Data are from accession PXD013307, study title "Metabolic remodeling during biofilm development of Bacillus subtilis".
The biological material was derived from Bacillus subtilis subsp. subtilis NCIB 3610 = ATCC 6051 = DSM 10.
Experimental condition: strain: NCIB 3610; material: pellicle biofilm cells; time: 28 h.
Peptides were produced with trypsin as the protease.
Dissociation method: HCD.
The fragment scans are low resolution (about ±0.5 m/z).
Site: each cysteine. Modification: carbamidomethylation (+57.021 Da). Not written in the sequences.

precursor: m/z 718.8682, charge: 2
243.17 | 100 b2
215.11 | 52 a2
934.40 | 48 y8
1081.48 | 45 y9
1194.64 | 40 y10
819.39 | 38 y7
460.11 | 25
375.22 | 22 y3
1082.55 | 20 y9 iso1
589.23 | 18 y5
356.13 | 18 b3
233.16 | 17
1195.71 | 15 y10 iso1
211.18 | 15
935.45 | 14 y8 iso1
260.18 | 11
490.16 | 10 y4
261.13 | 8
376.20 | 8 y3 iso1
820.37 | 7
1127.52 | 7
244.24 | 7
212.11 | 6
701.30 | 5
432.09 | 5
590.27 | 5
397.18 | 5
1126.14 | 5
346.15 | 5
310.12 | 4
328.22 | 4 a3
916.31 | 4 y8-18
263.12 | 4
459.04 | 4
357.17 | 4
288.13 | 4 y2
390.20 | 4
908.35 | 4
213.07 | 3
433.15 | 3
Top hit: IELFDTEVDSIR
Est. probability: 99%
Modifications: none | Theoretical neutral mass: 1435.7195 Da | Matched intensity: 74% | Protein match: Transcription-repair-coupling factor (mfd, P37474) | Neutral mass: 1435.722 Da | Order not shown by the fragments: I1-E2, T6-E7, I11-R12